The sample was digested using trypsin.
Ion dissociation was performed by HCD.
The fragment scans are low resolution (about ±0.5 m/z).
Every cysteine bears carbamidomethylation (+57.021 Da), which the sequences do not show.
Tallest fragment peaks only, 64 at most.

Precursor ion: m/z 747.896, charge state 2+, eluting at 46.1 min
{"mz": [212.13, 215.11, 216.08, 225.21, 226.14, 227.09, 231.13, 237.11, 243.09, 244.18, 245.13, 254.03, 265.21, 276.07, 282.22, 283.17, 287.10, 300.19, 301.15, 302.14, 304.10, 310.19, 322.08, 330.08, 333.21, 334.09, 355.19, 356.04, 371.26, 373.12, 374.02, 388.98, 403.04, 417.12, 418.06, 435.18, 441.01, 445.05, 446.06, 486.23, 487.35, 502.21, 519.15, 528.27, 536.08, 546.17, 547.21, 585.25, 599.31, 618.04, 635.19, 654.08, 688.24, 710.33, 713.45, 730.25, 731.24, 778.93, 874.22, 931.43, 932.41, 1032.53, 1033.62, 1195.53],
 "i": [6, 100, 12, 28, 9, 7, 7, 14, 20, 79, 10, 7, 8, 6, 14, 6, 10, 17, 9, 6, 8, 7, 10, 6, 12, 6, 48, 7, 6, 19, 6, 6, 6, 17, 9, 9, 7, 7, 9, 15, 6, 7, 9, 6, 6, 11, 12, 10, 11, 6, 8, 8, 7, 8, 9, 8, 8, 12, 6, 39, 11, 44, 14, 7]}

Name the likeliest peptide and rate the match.
EIGYTGQFLIEPK
P(correct): 99%

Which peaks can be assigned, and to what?
y2 at 244.18 | y3 at 373.12 | y4 at 486.23 | y5 at 599.31 | y8 at 931.43 | y9 at 1032.53 | y10 at 1195.53 | b2 at 243.09 | b3 at 300.19 | y3-H2O at 355.19 | b2-H2O at 225.21 | b3-H2O at 282.22 | b4-H2O at 445.05 | b5-H2O at 546.17 | b5-NH3 at 547.21 | b7-H2O at 731.24 | a2 at 215.11 | a4 at 435.18 | y3 M+1 at 374.02 | y4 M+1 at 487.35 | y8 M+1 at 932.41 | y9 M+1 at 1033.62